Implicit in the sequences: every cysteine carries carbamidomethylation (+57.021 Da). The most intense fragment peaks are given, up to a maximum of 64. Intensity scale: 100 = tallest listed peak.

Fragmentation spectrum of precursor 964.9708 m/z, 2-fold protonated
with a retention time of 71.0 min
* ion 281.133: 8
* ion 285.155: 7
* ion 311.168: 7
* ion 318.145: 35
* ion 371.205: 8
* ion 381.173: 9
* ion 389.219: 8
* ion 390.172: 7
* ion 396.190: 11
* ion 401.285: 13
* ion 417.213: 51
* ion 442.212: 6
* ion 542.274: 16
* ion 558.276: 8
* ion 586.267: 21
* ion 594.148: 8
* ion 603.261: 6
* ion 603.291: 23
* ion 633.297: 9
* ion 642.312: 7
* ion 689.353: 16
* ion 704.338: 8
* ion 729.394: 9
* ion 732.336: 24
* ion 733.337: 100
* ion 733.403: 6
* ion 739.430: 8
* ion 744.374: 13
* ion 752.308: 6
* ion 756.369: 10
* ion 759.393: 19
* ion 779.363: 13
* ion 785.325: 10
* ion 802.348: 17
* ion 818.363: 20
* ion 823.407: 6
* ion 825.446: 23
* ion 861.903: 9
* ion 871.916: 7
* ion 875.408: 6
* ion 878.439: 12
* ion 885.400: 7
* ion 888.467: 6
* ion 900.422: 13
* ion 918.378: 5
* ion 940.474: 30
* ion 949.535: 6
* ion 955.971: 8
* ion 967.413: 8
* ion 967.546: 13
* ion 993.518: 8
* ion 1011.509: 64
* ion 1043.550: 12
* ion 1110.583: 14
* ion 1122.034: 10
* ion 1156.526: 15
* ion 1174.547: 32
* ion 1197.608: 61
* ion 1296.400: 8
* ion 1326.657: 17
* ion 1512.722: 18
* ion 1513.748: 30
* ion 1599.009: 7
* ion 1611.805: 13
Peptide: (+26)-QYVWESVADSSSYLIR
Reliability: strong, 90%
Modified residues: an acetaldehyde adduct on the N-terminus
Monoisotopic mass: 1927.9316 Da
Peak identities: 318.15 = b2, 389.22 = a3, 401.29 = y3, 417.21 = b3, 586.27 = b4-NH3, 603.29 = b4, 704.34 = a5, 732.34 = b5, 802.35 = b6-NH3, 825.45 = y7, 900.42 = b7-H2O, 940.47 = y8, 955.97 = precursor-H2O 2+, 1011.51 = y9, 1110.58 = y10, 1197.61 = y11, 1326.66 = y12, 1512.72 = y13, 1611.81 = y14

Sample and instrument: Derived from Arabidopsis thaliana. The sample: extract: IgG bead affinity purification, in-gel tryptic digest. The protease used was trypsin. Instrument of acquisition: maXis.